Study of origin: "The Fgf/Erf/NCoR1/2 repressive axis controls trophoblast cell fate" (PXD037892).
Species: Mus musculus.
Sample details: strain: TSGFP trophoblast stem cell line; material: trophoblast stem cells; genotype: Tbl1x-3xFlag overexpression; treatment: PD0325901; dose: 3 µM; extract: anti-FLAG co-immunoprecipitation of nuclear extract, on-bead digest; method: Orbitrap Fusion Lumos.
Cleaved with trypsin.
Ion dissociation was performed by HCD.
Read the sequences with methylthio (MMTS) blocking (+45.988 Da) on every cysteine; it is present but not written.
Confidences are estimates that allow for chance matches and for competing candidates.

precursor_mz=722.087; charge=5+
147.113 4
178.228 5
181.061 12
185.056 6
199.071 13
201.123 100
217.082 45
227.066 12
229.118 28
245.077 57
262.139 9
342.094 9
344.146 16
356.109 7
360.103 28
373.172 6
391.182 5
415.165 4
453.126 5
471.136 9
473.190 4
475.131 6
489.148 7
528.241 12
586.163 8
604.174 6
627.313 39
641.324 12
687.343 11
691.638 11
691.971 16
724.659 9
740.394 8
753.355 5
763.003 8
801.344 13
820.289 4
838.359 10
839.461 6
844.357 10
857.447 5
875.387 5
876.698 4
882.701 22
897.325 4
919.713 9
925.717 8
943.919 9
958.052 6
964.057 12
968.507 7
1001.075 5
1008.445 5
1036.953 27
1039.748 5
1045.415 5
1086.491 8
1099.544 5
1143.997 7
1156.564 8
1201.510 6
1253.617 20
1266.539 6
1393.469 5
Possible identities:
1. DLDEDEDEDEDDVGEHEDDHPGMEVVLHEDK (99%)
Elemental formula: C145H212N38O68S; Backbone bonds with an ion: 26 of 30; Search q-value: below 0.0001; Observed mass: 3605.399 Da; Order not fixed by the main ion series: D1-L2, D5-E6, E17-D18, D19-H20
Marked peaks: 201.123 [a2] | 245.077 [DE internal] | 217.082 [DE-CO internal] | 627.313 [y11++] | 229.118 [b2] | 360.103 [DED internal] | 1036.953 [y18++] | 882.701 [y23+++] | 1253.617 [y11] | 344.146 [b3] | 691.971 [y18+++ isotope] | 801.344 [y21+++] | 964.057 [y25+++] | 528.241 [y4] | 227.066 [DE-H2O internal] | 641.324 [y5] | 691.638 [y18+++] | 844.357 [y22+++] | 943.919 [y16++] | 724.659 [y19+++] | 342.094 [DED-H2O internal] | 262.139 [y2] | 763.003 [y20+++] | 925.717 [y24+++] | 1086.491 [y19++] | 1156.564 [y10] | 740.394 [y6] | 489.148 [DEDE internal] | 968.507 [y8] | 1143.997 [y20++] | 839.461 [y7] | 475.131 [DEDD internal] | 373.172 [y3-H2O] | 1201.510 [y21++] | 391.182 [y3] | 875.387 [y15++] | 1045.415 [y27+++] | 1099.544 [y9] | 753.355 [y13++] | 1008.445 [y17++] | 415.165 [PGME internal] | 147.113 [y1] | 473.190 [b4]